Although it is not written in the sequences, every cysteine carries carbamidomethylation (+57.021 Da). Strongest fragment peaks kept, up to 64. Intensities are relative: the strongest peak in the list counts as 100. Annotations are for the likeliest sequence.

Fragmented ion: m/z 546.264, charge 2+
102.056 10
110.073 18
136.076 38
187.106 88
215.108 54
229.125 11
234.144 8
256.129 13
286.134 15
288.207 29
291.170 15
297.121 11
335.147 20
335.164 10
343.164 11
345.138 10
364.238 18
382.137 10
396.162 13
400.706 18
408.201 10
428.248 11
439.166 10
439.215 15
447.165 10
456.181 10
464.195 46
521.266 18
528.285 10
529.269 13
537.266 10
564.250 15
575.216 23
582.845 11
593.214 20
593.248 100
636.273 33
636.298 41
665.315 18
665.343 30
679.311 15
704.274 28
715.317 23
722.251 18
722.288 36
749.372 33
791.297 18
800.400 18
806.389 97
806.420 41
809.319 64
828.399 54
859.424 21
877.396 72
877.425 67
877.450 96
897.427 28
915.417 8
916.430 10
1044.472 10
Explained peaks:
y2 234.144
y3 291.170
y5 521.266
y6 636.273
y7 749.372
y8 806.389
y9 877.425
y9^2+ 439.215
b4 343.164
y9-H2O 859.424
a2 187.106
precursor-H2O^2+ 537.266
imm. E 102.056
Top candidate: DVAGLDTEGSK (0.99)
Explained intensity: 26% | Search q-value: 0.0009 | Protein match: C-Jun-amino-terminal kinase-interacting protein 4 (SPAG9, O60271) | Taxon: Homo sapiens | Measured neutral mass: 1090.513 Da

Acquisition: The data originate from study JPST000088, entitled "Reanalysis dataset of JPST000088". Derived from Homo sapiens. The proteins were cleaved with trypsin. The instrument used was TripleTOF 5600.